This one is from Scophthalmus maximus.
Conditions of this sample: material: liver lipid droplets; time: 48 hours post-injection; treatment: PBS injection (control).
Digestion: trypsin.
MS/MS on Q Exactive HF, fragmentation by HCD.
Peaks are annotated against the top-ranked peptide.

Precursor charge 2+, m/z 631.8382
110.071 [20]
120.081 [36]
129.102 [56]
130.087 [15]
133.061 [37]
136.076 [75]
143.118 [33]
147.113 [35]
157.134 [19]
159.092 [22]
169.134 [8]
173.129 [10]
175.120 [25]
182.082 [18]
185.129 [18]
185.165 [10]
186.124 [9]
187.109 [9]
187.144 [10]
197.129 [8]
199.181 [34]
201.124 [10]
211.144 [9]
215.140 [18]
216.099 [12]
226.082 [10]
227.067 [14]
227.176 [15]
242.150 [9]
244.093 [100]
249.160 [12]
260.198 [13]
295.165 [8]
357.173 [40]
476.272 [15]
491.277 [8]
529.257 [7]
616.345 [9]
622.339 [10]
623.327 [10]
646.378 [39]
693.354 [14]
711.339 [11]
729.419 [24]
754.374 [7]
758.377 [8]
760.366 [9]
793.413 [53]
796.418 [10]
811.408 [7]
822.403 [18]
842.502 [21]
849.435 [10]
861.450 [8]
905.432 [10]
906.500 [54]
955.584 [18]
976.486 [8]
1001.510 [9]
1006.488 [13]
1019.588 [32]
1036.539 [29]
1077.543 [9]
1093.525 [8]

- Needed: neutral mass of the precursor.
  The calculation (m/z − 1.00728) × 2 returns 1261.662 Da.

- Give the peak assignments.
  * 147.113 = y1
* 260.198 = y2
* 476.272 = y4
* 646.378 = y6
* 793.413 = y7
* 906.500 = y8
* 1019.588 = y9
* 244.093 = b2
* 357.173 = b3
* 129.102 = y1-H2O
* 130.087 = y1-NH3
* 729.419 = y7-CH4SO
* 842.502 = y8-CH4SO
* 955.584 = y9-CH4SO
* 226.082 = b2-H2O
* 227.067 = b2-NH3
* 216.099 = a2
* 623.327 = p-NH3 2+

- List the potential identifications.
  1. DQLLM(ox)GLSELK (0.99)

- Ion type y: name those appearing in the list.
  y1, y2, y4, y6, y7, y8 and y9.

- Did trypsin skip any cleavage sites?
  The peptide contains none.